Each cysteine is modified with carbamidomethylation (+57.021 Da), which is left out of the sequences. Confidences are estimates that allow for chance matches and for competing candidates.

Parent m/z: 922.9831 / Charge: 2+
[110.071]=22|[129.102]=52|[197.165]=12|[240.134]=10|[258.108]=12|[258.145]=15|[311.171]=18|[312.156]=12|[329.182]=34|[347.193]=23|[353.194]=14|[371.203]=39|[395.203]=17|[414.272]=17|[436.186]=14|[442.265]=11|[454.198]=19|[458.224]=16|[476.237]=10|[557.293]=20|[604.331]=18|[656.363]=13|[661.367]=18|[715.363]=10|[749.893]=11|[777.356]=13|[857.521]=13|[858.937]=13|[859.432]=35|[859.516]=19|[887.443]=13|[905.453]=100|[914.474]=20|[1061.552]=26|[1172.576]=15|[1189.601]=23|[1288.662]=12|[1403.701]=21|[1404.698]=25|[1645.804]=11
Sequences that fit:
1. KAEIDVQSELQKEAEK (almost certain)
Calculated mass: 1843.9527 Da
Precursor error: -0.6 ppm
Explained intensity: 53%
Bond coverage: 9 of 15
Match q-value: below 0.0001
Residues whose order the peaks leave open: A2-E3, S8-Q11, A14-K16
Fragment matches:
- y3, 347.193
- y4, 476.237
- y5, 604.331
- y9, 1061.552
- y10, 1189.601
- y11, 1288.662
- y12, 1403.701
- y15++, 858.937
- b3, 329.182
- b4, 442.265
- b5, 557.293
- b6, 656.363
- b13++, 749.893
- y1-H2O, 129.102
- y2-H2O, 258.145
- y4-H2O, 458.224
- y6-NH3, 715.363
- y10-NH3, 1172.576
- b3-H2O, 311.171
- b3-NH3, 312.156
- a4, 414.272
- precursor-NH3++, 914.474
- y12 13C, 1404.698

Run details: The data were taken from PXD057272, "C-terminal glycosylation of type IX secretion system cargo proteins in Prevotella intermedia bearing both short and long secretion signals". The biological source of the sample is Prevotella intermedia ATCC 25611 = DSM 20706. Sample conditions: strain: ATCC 25611; medium: brain-heart infusion and tryptic soy broth with hemin, vitamin K and cysteine; time: 24 h growth. Proteins were digested with trypsin. The mass spectrometer used for acquisition was Orbitrap Fusion Lumos.